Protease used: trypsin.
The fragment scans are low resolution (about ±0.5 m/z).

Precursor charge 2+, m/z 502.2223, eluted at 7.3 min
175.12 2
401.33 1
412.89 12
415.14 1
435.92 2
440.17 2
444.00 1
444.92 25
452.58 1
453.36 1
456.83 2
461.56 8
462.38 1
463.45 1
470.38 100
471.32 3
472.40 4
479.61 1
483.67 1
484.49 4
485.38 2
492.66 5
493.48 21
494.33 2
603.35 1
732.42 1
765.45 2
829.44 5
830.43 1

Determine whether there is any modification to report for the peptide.
Yes, it is modified: oxidation on M5.

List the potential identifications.
1. DRESM[Oxidation]GHR (prob. 95%)

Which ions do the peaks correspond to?
- 175.12: y1
- 435.92: y7-H2O^2
- 444.92: y7^2
- 470.38: b4-H2O
- 493.48: p-H2O^2
- 829.44: b7
- 830.43: b7 iso1